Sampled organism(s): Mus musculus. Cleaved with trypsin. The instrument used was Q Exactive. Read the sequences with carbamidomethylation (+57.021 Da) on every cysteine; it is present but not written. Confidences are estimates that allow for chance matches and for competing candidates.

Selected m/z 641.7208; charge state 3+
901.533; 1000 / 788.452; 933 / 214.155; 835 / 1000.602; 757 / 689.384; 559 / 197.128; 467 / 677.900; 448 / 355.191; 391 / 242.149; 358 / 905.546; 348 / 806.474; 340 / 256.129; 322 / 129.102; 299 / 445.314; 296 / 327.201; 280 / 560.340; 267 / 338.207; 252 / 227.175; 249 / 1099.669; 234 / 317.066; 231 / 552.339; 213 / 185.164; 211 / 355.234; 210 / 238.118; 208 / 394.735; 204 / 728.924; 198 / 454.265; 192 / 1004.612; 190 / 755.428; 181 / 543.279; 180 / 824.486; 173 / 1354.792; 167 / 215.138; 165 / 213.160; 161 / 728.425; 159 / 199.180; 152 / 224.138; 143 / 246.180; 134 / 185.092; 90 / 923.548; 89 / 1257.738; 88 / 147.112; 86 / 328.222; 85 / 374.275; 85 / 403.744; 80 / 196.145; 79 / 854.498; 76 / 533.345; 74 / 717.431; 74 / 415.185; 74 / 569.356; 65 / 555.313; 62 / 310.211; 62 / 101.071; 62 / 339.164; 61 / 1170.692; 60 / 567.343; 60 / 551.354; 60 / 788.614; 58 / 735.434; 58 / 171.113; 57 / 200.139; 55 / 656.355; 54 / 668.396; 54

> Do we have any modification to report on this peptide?
No modifications to list.

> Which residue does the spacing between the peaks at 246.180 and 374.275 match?
Taking the difference yields 128.095, in agreement with lysine (K), residue mass 128.095.

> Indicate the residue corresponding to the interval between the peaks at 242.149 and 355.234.
The spacing comes out at 113.085. That corresponds to leucine or isoleucine (L/I), residue mass 113.084.

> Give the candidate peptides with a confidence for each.
QLLLTPSAVVIVEDAKVK [very strong]

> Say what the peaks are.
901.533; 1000 [y8] / 788.452; 933 [y7] / 214.155; 835 [a2] / 1000.602; 757 [y9] / 689.384; 559 [y6] / 197.128; 467 [int. LT-H2O] / 677.900; 448 [y13^2+] / 355.191; 391 [?] / 242.149; 358 [b2] / 905.546; 348 [b9-H2O] / 806.474; 340 [b8-H2O] / 256.129; 322 [int. PSA] / 129.102; 299 [y1-H2O] / 445.314; 296 [y4] / 327.201; 280 [?] / 560.340; 267 [y5] / 338.207; 252 [b3-NH3] / 227.175; 249 [int. LL] / 1099.669; 234 [y10] / 317.066; 231 [?] / 552.339; 213 [b5-NH3] / 185.164; 211 [int. VI-CO] / 355.234; 210 [b3] / 238.118; 208 [int. PSA-H2O] / 394.735; 204 [?] / 728.924; 198 [y14^2+ isotope] / 454.265; 192 [int. PSAVV] / 1004.612; 190 [b10-H2O] / 755.428; 181 [?] / 543.279; 180 [?] / 824.486; 173 [b8] / 1354.792; 167 [y13] / 215.138; 165 [int. LT] / 213.160; 161 [int. VI] / 728.425; 159 [y14^2+] / 199.180; 152 [int. LL-CO] / 224.138; 143 [b2-H2O] / 246.180; 134 [y2] / 185.092; 90 [int. PS] / 923.548; 89 [b9] / 1257.738; 88 [y12] / 147.112; 86 [y1] / 328.222; 85 [int. LLT] / 374.275; 85 [y3] / 403.744; 80 [?] / 196.145; 79 [?] / 854.498; 76 [?] / 533.345; 74 [?] / 717.431; 74 [?] / 415.185; 74 [int. VEDA] / 569.356; 65 [?] / 555.313; 62 [?] / 310.211; 62 [int. LLT-H2O] / 101.071; 62 [a1] / 339.164; 61 [?] / 1170.692; 60 [?] / 567.343; 60 [?] / 551.354; 60 [b5-H2O] / 788.614; 58 [?] / 735.434; 58 [b7-H2O] / 171.113; 57 [int. AV] / 200.139; 55 [int. AK] / 656.355; 54 [?] / 668.396; 54 [?]

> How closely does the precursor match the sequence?
The expected m/z is 641.7223, making the error -2.4 ppm.

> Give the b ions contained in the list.
b2, b3, b8 and b9.

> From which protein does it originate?
Unconventional myosin-Ic (Myo1c, Q9WTI7), residues 939 to 956.

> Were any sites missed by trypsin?
The sequence shows 1: after K16.